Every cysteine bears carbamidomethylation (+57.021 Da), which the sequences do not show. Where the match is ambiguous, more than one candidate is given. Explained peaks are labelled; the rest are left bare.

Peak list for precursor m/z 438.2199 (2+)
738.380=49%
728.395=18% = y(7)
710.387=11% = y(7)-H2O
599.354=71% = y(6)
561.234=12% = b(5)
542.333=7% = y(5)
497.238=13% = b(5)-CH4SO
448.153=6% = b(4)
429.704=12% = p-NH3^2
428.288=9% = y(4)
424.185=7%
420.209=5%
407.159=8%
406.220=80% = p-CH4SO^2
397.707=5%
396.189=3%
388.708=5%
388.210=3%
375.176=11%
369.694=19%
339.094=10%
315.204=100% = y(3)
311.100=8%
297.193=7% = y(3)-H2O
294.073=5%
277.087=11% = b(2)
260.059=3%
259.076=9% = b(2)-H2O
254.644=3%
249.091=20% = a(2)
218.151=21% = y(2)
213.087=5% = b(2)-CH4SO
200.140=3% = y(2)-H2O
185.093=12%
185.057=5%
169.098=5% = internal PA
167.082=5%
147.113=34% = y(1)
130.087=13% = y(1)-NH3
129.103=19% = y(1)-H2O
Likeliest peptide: M[Oxidation]EGNLPAK, 99%
Modified residues: oxidation on M1
Elemental formula: C36H62N10O13S
Precursor mass error: +3.9 ppm
Bonds covered: 7 of 7
Species: Homo sapiens
Observed mass: 874.425 Da

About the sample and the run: Sample: Homo sapiens. Proteins were cut into peptides with trypsin. Ions fragmented via HCD.